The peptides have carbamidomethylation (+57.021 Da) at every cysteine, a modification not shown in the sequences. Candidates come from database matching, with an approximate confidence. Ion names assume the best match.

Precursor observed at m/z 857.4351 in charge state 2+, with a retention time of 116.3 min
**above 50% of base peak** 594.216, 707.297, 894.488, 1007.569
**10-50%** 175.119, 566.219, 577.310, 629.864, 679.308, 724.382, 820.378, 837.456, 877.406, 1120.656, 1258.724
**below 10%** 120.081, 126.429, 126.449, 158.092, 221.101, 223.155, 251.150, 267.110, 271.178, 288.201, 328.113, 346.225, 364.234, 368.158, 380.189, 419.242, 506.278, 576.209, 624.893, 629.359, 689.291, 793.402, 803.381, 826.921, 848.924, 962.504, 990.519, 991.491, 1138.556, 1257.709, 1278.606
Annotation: [(175.119, "y1"), (288.201, "y2"), (419.242, "y3"), (506.278, "y4"), (577.310, "y5"), (724.382, "y6"), (837.456, "y7"), (894.488, "y8"), (1007.569, "y9"), (1120.656, "y10"), (1257.709, "y11"), (629.359, "y11²⁺"), (328.113, "b3"), (594.216, "b5"), (707.297, "b6"), (820.378, "b7"), (877.406, "b8"), (158.092, "y1-NH3"), (271.178, "y2-NH3"), (793.402, "y14-NH3²⁺"), (576.209, "b5-H2O"), (689.291, "b6-H2O"), (1278.606, "b12-NH3"), (566.219, "a5"), (679.308, "a6"), (848.924, "precursor-NH3²⁺"), (223.155, "int. HL-CO"), (251.150, "int. HL"), (267.110, "int. EH"), (364.234, "int. HLL"), (368.158, "int. TEH"), (380.189, "int. EHL"), (120.081, "F immonium")]
Top candidate: [-17.0265]-QDTEHLLGIFASMLR
Match probability: 99%
Molecular formula: C76H120N20O23S; Mass error: +0.0 ppm; Backbone bonds with an ion: 12 of 14; Source protein: Beta-catenin-like protein 1 N-terminal domain-containing protein (SMACR_08676, A0A8S8ZMN8); Position in protein: 453-467; Observed mass: 1712.856 Da; Residues the ladder does not order: Q1-T3

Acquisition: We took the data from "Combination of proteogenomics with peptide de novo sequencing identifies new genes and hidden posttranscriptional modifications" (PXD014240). The sample was prepared from Sordaria macrospora. Recorded for this sample: strain: R19027 (wild type); genotype: wild type; genome: PRJNA391581; material: mycelium; time: 7 days; medium: BMM liquid medium; method: trypsin digestion, pH 8. Protease: trypsin.